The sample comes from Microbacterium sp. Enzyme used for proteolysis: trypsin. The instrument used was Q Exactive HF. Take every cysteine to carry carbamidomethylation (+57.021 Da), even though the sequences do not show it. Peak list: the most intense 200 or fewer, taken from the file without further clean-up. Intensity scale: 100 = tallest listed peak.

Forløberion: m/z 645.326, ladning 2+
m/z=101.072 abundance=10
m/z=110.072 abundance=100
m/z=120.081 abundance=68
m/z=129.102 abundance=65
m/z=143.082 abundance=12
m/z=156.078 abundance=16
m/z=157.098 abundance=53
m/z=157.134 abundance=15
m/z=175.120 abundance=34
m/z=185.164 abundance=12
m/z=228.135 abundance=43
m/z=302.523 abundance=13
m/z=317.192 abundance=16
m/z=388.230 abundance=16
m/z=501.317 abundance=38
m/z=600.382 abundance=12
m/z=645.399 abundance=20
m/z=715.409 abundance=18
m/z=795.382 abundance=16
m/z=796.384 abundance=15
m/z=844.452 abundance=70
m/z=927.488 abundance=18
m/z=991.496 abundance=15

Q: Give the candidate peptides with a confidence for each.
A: GVAAM(ox)EDVLAAAR (strong)

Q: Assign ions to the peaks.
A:
175.120	y1 +R
317.192	y3 +AA
388.230	y4 +A
501.317	y5 +L
600.382	y6 +V
715.409	y7 +D
844.452	y8 +E
991.496	y9 +M(ox)
157.098	b2 +GV
228.135	b3 +A
927.488	y9-64
129.102	a2
143.082	int. AA

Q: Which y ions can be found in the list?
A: y1, y3, y4, y5, y6, y7, y8 and y9.

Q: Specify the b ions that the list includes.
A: b2 and b3.

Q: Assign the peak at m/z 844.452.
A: That peak, m/z 844.452, is y8: the last 8 residues (EDVLAAAR), charge 1+.